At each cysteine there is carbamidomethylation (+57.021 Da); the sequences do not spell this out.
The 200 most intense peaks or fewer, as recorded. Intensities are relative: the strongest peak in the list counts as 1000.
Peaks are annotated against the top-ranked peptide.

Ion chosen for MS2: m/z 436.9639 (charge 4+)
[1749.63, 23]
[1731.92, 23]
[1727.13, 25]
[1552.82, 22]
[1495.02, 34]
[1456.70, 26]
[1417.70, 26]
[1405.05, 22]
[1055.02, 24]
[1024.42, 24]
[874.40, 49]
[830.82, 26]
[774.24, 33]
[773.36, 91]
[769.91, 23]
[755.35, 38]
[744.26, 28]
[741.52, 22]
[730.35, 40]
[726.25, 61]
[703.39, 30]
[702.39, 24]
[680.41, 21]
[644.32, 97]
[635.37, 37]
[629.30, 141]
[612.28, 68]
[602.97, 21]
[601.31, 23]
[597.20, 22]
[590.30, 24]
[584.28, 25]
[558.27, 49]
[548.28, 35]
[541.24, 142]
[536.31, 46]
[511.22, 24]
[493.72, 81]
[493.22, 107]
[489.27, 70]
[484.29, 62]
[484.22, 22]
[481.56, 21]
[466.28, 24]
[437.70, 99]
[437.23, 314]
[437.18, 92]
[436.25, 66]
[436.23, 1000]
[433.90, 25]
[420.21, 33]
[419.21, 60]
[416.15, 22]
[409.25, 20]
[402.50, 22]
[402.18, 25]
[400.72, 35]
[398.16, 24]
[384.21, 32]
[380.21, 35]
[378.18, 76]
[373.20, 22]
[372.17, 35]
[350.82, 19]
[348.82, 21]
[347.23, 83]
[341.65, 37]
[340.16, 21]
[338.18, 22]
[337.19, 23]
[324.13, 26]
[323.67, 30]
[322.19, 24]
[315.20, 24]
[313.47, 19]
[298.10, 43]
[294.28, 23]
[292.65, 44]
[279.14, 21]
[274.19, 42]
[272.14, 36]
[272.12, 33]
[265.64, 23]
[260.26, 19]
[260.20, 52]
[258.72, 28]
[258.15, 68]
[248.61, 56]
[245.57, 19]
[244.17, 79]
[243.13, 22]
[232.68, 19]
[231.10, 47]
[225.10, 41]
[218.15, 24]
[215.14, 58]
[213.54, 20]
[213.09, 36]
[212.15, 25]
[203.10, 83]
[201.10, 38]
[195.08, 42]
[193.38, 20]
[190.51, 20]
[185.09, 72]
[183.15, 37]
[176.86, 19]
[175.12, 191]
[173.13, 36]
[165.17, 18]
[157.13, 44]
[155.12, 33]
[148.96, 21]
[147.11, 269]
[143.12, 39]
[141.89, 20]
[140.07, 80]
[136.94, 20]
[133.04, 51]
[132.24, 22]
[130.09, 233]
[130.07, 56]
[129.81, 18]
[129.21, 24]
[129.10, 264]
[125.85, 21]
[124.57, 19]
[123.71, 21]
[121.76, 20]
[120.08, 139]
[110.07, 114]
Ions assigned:
147.11,y1
260.20,y2
347.23,y3
484.29,y4
644.32,y5
773.36,y6
874.40,y7
258.15,b2
558.27,b4
629.30,b5
129.10,y1-H2O
130.09,y1-NH3
466.28,y4-H2O
755.35,y6-H2O
378.18,y6-H2O²⁺
493.22,y8-H2O²⁺
541.24,b4-NH3
612.28,b5-NH3
601.31,a5
338.18,internal HSL
372.17,internal WNA
110.07,imm. H
133.04,imm. C(cam)
493.72,y8-H2O²⁺ M+1
Best hit: KEWNALETECHSLK
Estimated confidence: 0.99
Molecular formula: C75H117N21O25S
Monoisotopic mass: 1743.8250 Da
Intensity explained: 31%
Bond coverage: 10 of 13
Protein match: Sarcolemmal membrane-associated protein (SLMAP, Q14BN4)
Protein positions: 664-677
Taxon: Homo sapiens
Observed mass: 1743.826 Da
Order not fixed by the main ion series: K1-E2, W3-N4, L6-E7

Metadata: This sample is of Homo sapiens origin. Digest: trypsin. These are HCD spectra.